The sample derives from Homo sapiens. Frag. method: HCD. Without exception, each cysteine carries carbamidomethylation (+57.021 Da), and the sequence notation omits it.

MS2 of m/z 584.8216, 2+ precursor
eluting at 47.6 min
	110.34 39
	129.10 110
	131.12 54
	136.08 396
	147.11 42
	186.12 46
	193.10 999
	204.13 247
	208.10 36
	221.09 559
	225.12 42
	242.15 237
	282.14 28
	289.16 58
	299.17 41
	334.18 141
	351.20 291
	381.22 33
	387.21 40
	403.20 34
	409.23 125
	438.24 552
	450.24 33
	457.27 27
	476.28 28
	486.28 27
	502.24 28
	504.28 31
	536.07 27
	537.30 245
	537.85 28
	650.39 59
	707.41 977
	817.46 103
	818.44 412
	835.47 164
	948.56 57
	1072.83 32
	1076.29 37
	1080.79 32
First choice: GYLQGLVSFGK
Confidence in the match: confident
Modifications: none | Molecular formula: C55H85N13O15 | Mass error: -0.1 ppm | Protein's organism: Homo sapiens | Residues the ladder does not order: G1-Y2
Ion assignments:
y1+	147.11
y2+	204.13
y3+	351.20
y4+	438.24
y5+	537.30
y6+	650.39
y7+	707.41
y8+	835.47
y9+	948.56
b2+	221.09
b3+	334.18
b8+	818.44
y1-H2O+	129.10
y2-H2O+	186.12
y8-H2O+	817.46
y8-H2O++	409.23
a2+	193.10
LQ internal	242.15
LQG internal	299.17
imm(Y)	136.08